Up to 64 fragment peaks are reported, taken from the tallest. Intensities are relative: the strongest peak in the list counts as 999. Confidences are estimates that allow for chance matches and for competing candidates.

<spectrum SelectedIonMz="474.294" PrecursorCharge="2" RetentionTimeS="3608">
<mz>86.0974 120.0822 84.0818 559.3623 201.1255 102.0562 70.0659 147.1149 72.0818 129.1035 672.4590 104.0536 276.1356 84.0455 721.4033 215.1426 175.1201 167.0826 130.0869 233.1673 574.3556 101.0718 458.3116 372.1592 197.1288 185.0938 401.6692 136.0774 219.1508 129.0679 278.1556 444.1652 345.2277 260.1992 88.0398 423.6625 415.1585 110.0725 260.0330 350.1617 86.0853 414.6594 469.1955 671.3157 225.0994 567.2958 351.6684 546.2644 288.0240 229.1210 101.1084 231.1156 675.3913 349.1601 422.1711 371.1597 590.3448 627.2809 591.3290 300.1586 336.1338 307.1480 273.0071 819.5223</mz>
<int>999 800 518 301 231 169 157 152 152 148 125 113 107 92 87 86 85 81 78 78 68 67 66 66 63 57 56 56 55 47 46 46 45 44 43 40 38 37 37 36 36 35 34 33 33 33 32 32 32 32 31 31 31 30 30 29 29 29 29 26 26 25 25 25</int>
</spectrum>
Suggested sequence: GAFITLVAR
Probability correct: 80%
Peak annotations: y1+ 175.1201 | y3+ 345.2277 | y4+ 458.3116 | y5+ 559.3623 | y6+ 672.4590 | y7+ 819.5223 | b2+ 129.0679 | b3+ 276.1356 | a2+ 101.0718 | int(IT-H2O) 197.1288 | int(IT) 215.1426 | immonium V 72.0818 | immonium L/I 86.0974 | immonium F 120.0822

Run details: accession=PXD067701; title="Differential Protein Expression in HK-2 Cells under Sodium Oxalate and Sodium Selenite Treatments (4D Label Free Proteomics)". Species sampled: Homo sapiens. Sample details: strain: HK-2; material: cells. Peptides were generated by digestion with trypsin. Run on Q Exactive, fragmented with HCD.